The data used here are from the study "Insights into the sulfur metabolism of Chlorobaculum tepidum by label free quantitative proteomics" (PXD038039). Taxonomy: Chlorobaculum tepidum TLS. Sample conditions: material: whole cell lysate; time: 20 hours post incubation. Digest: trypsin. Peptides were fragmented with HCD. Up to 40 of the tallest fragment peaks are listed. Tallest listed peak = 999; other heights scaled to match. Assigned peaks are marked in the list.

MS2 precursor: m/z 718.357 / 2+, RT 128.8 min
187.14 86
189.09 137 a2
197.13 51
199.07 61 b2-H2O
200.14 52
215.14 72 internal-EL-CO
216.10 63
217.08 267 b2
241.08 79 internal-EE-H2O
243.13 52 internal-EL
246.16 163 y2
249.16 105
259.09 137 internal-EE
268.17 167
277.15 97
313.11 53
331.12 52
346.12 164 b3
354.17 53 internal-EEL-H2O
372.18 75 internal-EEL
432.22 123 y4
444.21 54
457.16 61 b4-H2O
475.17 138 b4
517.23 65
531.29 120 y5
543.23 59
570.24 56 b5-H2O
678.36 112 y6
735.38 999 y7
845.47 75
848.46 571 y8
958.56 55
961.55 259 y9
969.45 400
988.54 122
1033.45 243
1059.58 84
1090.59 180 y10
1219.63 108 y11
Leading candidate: SEEELLGFVGEAR 0.99
Chemical formula: C62H98N16O23; Cleavages seen: 9 of 12; Protein match: Oxidoreductase, FAD-binding (CT0565, Q8KEW7); Residues: 251-263